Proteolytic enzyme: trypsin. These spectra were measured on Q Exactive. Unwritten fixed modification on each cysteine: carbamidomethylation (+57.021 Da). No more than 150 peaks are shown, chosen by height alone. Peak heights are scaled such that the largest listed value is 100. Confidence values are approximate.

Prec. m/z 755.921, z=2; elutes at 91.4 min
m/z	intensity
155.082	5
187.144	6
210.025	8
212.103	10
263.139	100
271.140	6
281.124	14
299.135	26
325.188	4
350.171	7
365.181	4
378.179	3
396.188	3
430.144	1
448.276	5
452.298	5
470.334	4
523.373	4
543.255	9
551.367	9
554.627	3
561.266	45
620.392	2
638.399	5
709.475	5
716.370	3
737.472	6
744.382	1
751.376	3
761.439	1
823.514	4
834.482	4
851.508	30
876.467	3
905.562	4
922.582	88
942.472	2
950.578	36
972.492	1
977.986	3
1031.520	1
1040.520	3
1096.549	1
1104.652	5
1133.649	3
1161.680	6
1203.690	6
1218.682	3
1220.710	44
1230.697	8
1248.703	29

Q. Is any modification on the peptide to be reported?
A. No, nothing to report.

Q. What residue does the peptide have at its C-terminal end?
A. Phenylalanine, written F.

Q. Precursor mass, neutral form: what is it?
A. Applying (m/z − 1.00728) × 2 yields 1509.827 Da.

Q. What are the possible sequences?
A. RVPVVSVNVPGGSPF
How sure: 99%

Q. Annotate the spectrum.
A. [(155.08, "internal PG"), (212.10, "internal PGG"), (263.14, "y2"), (299.14, "internal PGGS"), (350.17, "y3"), (396.19, "internal PGGSP"), (452.30, "b4"), (523.37, "a5"), (543.26, "y6-18"), (551.37, "b5"), (561.27, "y6"), (620.39, "b6-18"), (638.40, "b6"), (709.48, "a7"), (737.47, "b7"), (823.51, "a8"), (834.48, "b8-17"), (851.51, "b8"), (922.58, "a9"), (942.47, "y10-18"), (950.58, "b9"), (1104.65, "b11"), (1161.68, "b12"), (1220.71, "a13"), (1230.70, "b13-18"), (1248.70, "b13")]

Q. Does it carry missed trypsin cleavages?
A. n = 1; after R1.